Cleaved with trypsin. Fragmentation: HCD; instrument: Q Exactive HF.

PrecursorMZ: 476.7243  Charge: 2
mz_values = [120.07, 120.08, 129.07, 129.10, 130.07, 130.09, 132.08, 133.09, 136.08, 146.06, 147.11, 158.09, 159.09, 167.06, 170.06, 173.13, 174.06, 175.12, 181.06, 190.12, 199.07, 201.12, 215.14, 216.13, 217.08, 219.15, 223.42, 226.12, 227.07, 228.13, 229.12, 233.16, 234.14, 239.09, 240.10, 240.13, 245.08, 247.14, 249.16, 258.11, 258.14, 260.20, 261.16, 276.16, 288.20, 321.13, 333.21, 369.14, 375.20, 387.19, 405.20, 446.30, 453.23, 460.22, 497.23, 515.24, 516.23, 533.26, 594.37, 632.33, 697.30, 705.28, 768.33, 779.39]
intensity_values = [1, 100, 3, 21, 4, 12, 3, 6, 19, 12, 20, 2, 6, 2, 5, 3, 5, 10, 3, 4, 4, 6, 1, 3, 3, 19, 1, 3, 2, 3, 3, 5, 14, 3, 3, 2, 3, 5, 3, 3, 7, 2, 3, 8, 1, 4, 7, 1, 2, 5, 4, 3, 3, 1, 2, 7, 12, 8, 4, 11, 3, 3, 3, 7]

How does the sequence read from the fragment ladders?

Precursor neutral mass is 951.434 Da (m/z 476.7243, charge state 2+).

y series read C-terminus first; origin at water plus a proton (19.018):
y1 147.11: +128.09 = K
y2 276.16: +129.05 = E
y3 405.20: +129.04 = E
y4 533.26: +128.06 = Q
y5 632.33: +99.07 = V
y6 779.39: +147.06 = F
From the last y ion to the whole peptide (MH+): 173.05 = M with the terminal +42.01

b fragments, read from the N-terminus, starting with one proton (1.007):
b1 174.06: +173.05 = M with the terminal +42.01
b2 321.13: +147.07 = F

The spectrum matches [Acetyl]-MFVQEEK, whose calculated mass is 951.437 Da.

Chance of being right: 0.99
Peaks accounted for:
m/z 120.08: imm F
m/z 129.10: y1-H2O+
m/z 130.09: y1-NH3+
m/z 146.06: a1+
m/z 147.11: y1+
m/z 174.06: b1+
m/z 219.15: int FV-CO
m/z 228.13: int VQ
m/z 240.10: int QE-H2O
m/z 247.14: int FV
m/z 258.11: int QE
m/z 258.14: y2-H2O+
m/z 276.16: y2+
m/z 321.13: b2+
m/z 375.20: int FVQ
m/z 405.20: y3+
m/z 515.24: y4-H2O+
m/z 516.23: y4-NH3+
m/z 533.26: y4+
m/z 632.33: y5+
m/z 779.39: y6+